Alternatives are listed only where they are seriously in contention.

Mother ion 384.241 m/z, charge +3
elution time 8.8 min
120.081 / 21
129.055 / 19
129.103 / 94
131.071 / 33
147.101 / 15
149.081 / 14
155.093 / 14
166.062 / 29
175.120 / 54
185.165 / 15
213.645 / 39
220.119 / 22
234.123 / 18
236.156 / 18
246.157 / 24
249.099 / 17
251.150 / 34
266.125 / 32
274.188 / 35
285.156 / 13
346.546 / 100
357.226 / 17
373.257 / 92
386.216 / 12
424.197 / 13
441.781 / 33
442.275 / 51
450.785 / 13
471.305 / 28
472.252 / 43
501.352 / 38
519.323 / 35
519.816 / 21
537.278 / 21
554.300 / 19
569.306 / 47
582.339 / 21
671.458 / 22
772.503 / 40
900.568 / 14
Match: IHQTGLKVVR (confidence 99%)
Modified residues: none
Formula: C51H91N17O13
Order not shown by the fragments: none
Matched peaks:
mz,ion
346.546,y9(3+)
373.257,y3
175.120,y1
442.275,y8-NH3(2+)
772.503,y7
501.352,y4
274.188,y2
251.150,b2
441.781,y8-H2O(2+)
671.458,y6
537.278,b5
900.568,y8
450.785,y8(2+)
424.197,int HQTG

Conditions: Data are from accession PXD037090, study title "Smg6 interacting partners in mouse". Material from Mus musculus was analysed. Sample details: material: testis lysate; treatment: immunoprecipitation with anti-SMG7. Enzyme: trypsin. The mass spectrometer used was LTQ Orbitrap Elite, with HCD as the fragmentation method.